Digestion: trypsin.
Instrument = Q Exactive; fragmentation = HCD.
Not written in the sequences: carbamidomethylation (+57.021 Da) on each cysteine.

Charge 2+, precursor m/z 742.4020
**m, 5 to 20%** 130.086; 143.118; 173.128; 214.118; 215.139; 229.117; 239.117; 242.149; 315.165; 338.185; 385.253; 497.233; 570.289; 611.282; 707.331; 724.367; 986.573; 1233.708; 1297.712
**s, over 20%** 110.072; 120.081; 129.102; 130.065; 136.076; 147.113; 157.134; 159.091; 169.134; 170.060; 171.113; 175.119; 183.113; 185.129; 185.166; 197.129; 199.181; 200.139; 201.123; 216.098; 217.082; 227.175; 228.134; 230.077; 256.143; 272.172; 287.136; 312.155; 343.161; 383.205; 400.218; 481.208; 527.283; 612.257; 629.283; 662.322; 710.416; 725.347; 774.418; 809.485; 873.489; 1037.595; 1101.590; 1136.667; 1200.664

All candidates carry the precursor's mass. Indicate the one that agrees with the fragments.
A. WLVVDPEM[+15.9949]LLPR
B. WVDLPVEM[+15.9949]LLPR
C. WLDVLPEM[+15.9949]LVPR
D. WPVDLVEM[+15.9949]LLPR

Chosen: D (WPVDLVEM[+15.9949]LLPR). For the b and y ions, the match counts are 5 for A, 6 for B, 3 for C and 10 for D.

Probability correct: 99%
Labelled peaks: 159.091 -> immonium W, 175.119 -> y1, 256.143 -> a2, 272.172 -> y2, 383.205 -> b3, 385.253 -> y3, 710.416 -> y6-CH4SO, 774.418 -> y6, 809.485 -> y7-CH4SO, 873.489 -> y7, 986.573 -> y8, 1037.595 -> y9-CH4SO, 1101.590 -> y9, 1136.667 -> y10-CH4SO, 1200.664 -> y10, 1297.712 -> y11